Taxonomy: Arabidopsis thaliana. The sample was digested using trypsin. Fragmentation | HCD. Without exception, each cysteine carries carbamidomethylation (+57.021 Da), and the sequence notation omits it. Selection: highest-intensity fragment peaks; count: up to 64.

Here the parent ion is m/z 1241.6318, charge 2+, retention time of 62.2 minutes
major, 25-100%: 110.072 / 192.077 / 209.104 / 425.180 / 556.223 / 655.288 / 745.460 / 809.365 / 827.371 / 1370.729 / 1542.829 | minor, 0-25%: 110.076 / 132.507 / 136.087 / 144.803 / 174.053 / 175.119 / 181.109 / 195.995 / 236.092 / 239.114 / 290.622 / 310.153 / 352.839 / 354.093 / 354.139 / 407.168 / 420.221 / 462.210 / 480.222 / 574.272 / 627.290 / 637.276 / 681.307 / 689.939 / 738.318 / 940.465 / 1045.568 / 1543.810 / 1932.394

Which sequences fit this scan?
AHTDMVTAIATPIDNADIIVSASR
Probability: 99%

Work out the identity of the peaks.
{"H immonium": 110.072, "y1": 175.119, "a2": 181.109, "b2": 209.104, "internal-HT": 239.114, "b3": 310.153, "internal-HTD": 354.139, "b4-H2O": 407.168, "y4": 420.221, "b4": 425.180, "b5": 556.223, "a6": 627.290, "b6-H2O": 637.276, "b6": 655.288, "b7-H2O": 738.318, "y7": 745.460, "b8-H2O": 809.365, "b8": 827.371, "b9": 940.465, "y10": 1045.568, "y13": 1370.729, "y15": 1542.829}